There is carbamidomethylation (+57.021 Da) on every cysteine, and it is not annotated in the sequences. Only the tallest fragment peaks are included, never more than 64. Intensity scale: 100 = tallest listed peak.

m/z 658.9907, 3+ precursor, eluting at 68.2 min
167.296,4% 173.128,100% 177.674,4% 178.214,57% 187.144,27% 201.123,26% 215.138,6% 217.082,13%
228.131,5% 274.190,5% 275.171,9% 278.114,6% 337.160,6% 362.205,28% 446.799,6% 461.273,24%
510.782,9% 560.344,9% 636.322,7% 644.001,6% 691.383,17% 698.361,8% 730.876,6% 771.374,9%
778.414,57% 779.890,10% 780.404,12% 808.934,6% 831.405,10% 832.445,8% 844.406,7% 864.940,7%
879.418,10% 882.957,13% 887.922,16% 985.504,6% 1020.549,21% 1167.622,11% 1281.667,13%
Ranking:
  SLSEYNNFK(+114.04)SMVVSGAK, probability 0.99
Mods: a diglycine remnant of ubiquitin on K9; Chemical formula: C85H135N23O29S; Bonds covered: 14 of 16; Protein match: DNA-directed RNA polymerase II subunit RPB1 (POLR2A, P24928); Residues: 759-775; Observed mass: 1973.950 Da; Order taken from the database: S1-L2, A16-K17
Fragment assignments: 173.128 -> a2, 201.123 -> b2, 217.082 -> int. SE, 275.171 -> y3, 278.114 -> int. YN, 362.205 -> y4, 461.273 -> y5, 510.782 -> y9 2+, 560.344 -> y6, 691.383 -> y7, 698.361 -> y12 2+, 771.374 -> y13-NH3 2+, 778.414 -> y8, 779.890 -> y13 2+, 844.406 -> y14 2+, 879.418 -> b15 2+, 887.922 -> y15 2+, 1020.549 -> y9, 1167.622 -> y10, 1281.667 -> y11

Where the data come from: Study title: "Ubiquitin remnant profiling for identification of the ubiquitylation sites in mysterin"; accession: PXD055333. Source species: Homo sapiens. The sample: strain: HEK293T; material: cells; genotype: mysterin RING finger mutant (H4014N) overexpression; extract: K-ε-GG ubiquitin remnant peptide enrichment. The sample was digested using trypsin. Spectra were recorded on Orbitrap Fusion Lumos using HCD fragmentation.